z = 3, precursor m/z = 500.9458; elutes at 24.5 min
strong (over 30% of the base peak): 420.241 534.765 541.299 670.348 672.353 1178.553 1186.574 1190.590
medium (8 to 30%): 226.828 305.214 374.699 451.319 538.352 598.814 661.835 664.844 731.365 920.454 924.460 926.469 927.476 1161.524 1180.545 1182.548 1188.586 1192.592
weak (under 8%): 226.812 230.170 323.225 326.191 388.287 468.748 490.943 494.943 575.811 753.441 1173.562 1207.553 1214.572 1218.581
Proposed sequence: (+304.21)-N(+0.98)GRDSQSK(+304.21)
Confidence: 0.98
Lower-ranked matches: none close
Modifications: a TMTpro tag on the N-terminus, deamidation on N1 and a TMTpro tag on K8
Molecular formula: C49[13C]14H107N15[15N]4O22
Error: -2.2 ppm
Backbone bonds with an ion: 4 of 7
From protein: Large ribosomal subunit protein bL27 (rpmA, Q6MGS4)
Observed mass: 1499.816 Da
Order not shown by the fragments: G2-D4, S5-Q6
Assigned peaks: 451.319 is y1+ +K(+304.21); 538.352 is y2+ +S; 753.441 is y4+ +SQ; 541.299 is y7++ +GRD; 420.241 is b1+ +(+304.21)-N(+0.98); 374.699 is b4++ +GRD; 731.365 is b4-NH3+; 494.943 is precursor-H2O+++; 305.214 is tag ion

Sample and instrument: Digestion was done with trypsin. Mass spectrometer used: Orbitrap Fusion Lumos.